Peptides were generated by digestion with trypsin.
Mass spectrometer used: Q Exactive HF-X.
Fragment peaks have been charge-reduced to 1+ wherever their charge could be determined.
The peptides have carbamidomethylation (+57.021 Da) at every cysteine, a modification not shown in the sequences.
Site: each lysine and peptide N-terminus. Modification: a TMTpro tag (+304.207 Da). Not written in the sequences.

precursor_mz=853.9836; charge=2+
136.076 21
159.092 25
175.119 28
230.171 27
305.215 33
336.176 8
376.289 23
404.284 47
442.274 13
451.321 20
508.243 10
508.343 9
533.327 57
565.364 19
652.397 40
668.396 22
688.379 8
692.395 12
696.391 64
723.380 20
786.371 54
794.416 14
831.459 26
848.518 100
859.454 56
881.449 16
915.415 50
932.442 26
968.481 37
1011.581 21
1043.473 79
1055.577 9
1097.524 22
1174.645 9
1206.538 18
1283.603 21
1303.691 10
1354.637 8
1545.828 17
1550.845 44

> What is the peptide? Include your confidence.
- VEYYPVSGGK [0.99]

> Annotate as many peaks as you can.
848.518 y6; 696.391 b3; 533.327 b2; 859.454 b4; 404.284 b1; 652.397 y4; 305.215 intact tag; 831.459 a4; 376.289 a1; 668.396 a3; 136.076 Imm-Y; 1011.581 y7; 451.321 y1; 565.364 y3; 1303.691 y9; 508.343 y2; 1055.577 b6; 1174.645 y8

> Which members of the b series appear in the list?
b1, b2, b3, b4 and b6.